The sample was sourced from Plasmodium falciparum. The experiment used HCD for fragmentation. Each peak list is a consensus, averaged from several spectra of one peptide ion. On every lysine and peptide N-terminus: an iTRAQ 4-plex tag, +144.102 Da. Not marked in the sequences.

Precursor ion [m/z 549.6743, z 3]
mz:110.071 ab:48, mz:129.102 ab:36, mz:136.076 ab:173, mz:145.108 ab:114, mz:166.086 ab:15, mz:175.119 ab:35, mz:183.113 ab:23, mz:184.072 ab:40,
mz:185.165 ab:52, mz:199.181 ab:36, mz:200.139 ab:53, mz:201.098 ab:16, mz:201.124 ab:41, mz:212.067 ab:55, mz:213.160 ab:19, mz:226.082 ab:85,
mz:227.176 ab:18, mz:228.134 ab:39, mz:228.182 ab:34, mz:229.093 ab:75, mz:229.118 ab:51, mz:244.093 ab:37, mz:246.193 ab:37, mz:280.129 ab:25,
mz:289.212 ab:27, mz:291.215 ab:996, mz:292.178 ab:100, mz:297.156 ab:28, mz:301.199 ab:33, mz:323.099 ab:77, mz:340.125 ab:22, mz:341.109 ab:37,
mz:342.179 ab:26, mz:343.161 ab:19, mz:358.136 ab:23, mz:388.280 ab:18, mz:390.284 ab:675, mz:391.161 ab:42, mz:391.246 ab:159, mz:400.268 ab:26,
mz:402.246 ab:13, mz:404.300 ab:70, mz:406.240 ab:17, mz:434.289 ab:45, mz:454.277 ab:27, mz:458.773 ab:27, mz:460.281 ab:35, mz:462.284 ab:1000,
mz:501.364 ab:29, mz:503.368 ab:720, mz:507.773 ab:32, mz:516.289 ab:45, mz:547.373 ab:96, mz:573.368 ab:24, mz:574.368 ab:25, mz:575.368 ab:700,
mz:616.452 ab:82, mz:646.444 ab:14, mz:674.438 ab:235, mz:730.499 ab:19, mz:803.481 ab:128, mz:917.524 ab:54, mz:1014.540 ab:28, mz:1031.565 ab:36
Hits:
1) FVAIVENNILVK (prob. 99%)
Modifications: only the fixed ones
Calculated monoisotopic mass: 1646.0011 Da
Order not fixed by the main ion series: none
Peak labels: 291.22 y1 +K | 390.28 y2 +V | 503.37 y3 +L | 616.45 y4 +I | 730.50 y5 +N | 292.18 b1 +F | 391.25 b2 +V | 462.28 b3 +A | 575.37 b4 +I | 674.44 b5 +V | 803.48 b6 +E | 917.52 b7 +N | 1031.57 b8 +N | 1014.54 b8-17 | 434.29 a3 | 547.37 a4 | 646.44 a5 | 185.17 internal IV-28 | 199.18 internal IL-28 | 200.14 internal NI-28 | 201.10 internal NN-28 | 201.12 internal VE-28 | 213.16 internal IV | 226.08 internal EN-18 | 227.18 internal IL | 228.13 internal NI | 229.09 internal NN | 229.12 internal VE | 244.09 internal EN | 340.13 internal ENN-18 | 342.18 internal NNI | 343.16 internal VEN | 358.14 internal ENN | 145.11 tag ion